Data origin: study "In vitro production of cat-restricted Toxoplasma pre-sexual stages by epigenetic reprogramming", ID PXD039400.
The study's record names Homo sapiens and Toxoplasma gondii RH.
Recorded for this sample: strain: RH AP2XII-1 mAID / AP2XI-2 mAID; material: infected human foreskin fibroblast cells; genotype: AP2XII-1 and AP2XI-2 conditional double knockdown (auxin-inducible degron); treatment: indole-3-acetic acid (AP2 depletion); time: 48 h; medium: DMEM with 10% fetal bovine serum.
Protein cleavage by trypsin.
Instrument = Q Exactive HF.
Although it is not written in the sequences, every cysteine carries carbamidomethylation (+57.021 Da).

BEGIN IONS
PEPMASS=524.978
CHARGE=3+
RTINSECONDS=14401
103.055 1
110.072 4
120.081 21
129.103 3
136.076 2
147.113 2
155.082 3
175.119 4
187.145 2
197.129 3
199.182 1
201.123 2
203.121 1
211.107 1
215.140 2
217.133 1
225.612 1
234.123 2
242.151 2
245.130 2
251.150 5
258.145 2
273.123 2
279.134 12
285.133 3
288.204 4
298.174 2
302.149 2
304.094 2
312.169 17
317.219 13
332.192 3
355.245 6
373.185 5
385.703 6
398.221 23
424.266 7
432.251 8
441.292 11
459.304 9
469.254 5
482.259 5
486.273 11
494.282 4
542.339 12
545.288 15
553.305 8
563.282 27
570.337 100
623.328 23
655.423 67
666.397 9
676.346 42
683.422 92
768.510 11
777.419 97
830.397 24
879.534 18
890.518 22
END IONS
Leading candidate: RVVSQLLTLMDGLK [99%]
PTMs: none | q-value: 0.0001 | Observed mass: 1571.912 Da | Residues whose order the peaks leave open: R1-V3, S4-Q5, T8-L9, G12-L13
Ion assignments: 129.10 = y1-H2O+, 147.11 = y1+, 187.15 = int(LT-CO), 197.13 = int(LT-H2O), 215.14 = int(LT), 242.15 = int(QL), 245.13 = int(LM), 304.09 = int(MDG), 317.22 = y3+, 355.25 = b3+, 424.27 = b4-H2O+, 432.25 = y4+, 542.34 = a5+, 553.31 = b5-NH3+, 563.28 = y5+, 570.34 = b5+, 655.42 = a6+, 666.40 = b6-NH3+, 683.42 = b6+, 777.42 = y7+